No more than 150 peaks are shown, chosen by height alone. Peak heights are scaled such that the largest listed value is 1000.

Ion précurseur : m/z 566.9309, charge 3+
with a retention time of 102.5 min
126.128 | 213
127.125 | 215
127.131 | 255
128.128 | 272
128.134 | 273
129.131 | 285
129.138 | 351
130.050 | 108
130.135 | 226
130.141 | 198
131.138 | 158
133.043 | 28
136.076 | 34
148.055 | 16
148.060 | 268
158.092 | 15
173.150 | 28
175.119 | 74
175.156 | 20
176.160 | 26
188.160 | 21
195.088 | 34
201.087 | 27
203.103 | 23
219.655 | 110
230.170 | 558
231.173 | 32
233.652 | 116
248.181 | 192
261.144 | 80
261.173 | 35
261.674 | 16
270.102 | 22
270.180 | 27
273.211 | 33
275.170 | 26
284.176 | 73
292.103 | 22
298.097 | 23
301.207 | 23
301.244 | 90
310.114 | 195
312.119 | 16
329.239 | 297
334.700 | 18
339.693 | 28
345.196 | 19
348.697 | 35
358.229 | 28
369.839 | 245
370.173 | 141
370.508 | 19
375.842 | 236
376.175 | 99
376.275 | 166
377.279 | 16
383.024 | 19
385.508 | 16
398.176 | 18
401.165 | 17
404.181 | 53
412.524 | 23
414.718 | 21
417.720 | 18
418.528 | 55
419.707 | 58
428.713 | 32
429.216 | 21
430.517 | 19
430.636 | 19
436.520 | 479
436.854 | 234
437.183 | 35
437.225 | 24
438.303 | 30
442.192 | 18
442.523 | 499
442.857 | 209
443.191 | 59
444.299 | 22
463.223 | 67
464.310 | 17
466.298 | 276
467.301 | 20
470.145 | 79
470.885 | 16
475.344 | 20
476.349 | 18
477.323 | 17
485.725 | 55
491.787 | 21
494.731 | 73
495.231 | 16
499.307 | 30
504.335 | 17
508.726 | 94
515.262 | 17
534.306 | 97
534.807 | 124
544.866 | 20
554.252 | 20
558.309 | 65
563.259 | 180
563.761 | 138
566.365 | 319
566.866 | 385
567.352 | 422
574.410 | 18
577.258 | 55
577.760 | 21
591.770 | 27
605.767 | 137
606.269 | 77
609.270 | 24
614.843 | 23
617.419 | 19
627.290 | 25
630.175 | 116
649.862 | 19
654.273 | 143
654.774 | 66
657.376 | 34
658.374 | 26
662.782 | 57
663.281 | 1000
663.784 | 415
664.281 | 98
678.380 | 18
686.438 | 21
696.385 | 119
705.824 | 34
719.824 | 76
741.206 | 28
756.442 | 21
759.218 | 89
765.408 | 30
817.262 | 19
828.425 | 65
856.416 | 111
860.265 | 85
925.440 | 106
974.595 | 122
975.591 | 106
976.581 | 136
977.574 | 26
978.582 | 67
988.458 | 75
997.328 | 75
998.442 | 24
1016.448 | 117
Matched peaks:
mz,ion
148.060,y1
261.144,y2
329.239,b1
466.298,b2
233.652,b2++
284.176,b3++
696.385,b4
348.697,b4++
856.416,b5
428.713,b5++
1016.448,b6
508.726,b6++
577.258,b7++
605.767,b8++
663.281,b9++
719.824,b10++
130.050,y1-H2O
275.170,b3-H2O++
678.380,b4-H2O
339.693,b4-H2O++
419.707,b5-H2O++
998.442,b6-H2O
654.273,b9-H2O++
301.244,a1
438.303,a2
828.425,a5
988.458,a6
310.114,internal-HGD
470.145,internal-C(cam)HGD
133.043,immonium C(cam)
230.170,tag ion
126.128,reporter
127.125,reporter
127.131,reporter
128.128,reporter
128.134,reporter
129.131,reporter
129.138,reporter
130.135,reporter
130.141,reporter
131.138,reporter
231.173,tag ion isotope
429.216,b5++ isotope
467.301,b2 isotope
577.760,b7++ isotope
606.269,b8++ isotope
654.774,b9-H2O++ isotope
663.784,b9++ isotope
664.281,b9++ 2nd isotope
Match: (tmt)-VHTEC(cam)C(cam)HGDLLE
P(correct): 99%
PTMs: a TMT 6/10/11-plex tag on the N-terminus, carbamidomethylation on C5 and carbamidomethylation on C6; Theoretical neutral mass: 1697.7704 Da; Error: +0.3 ppm; Intensity explained: 51%; From protein: Albumin (ALB, P02768); Termini: one end was not made by the enzyme

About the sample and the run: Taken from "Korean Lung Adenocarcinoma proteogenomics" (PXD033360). Source species: Homo sapiens. Recorded for this sample: material: lung tissue; clinical group: never-smoker lung adenocarcinoma without EGFR or ALK alteration; extract: tryptic peptides, high-pH reversed-phase fraction, global proteome; fraction: 15. The protease here was trypsin. Instrument used: Q Exactive. Fragmentation used: HCD.